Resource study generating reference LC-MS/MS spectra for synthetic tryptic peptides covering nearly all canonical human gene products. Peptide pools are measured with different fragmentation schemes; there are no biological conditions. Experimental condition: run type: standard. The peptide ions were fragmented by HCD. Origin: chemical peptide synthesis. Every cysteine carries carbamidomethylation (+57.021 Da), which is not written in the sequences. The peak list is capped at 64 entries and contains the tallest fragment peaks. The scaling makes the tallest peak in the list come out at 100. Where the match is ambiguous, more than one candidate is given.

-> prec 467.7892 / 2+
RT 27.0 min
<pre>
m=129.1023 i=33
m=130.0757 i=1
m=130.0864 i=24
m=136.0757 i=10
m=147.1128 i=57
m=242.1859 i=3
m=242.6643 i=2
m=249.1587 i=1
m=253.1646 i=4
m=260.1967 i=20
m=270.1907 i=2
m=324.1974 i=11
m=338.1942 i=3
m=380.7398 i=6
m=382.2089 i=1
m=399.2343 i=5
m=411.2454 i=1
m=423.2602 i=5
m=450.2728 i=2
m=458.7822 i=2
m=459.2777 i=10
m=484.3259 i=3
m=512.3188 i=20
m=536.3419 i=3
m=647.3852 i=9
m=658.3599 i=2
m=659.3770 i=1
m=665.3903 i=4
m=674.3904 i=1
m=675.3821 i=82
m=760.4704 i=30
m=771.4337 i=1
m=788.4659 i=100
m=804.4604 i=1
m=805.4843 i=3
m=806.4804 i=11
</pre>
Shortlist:
* LREIYLK 99%
PTMs: none | Elemental formula: C44H75N11O11 | Calculated monoisotopic mass: 933.5648 Da | Precursor error: -1.0 ppm | Matched intensity: 92% | Bond coverage: 6 of 6 | Measured neutral mass: 933.564 Da | Order not fixed by the main ion series: none
Annotation:
129.1023: y1-18
130.0864: y1-17
136.0757: imm(Y)
147.1128: y1
242.1859: y2-18
253.1646: b2-17
260.1967: y2
270.1907: b2
338.1942: b5^2
382.2089: b3-17
399.2343: b3
411.2454: y6^2
423.2602: y3
458.7822: precursor-18^2
459.2777: precursor-17^2
484.3259: a4
512.3188: b4
536.3419: y4
647.3852: a5
658.3599: b5-17
665.3903: y5
675.3821: b5
760.4704: a6
771.4337: b6-17
788.4659: b6
804.4604: y6-17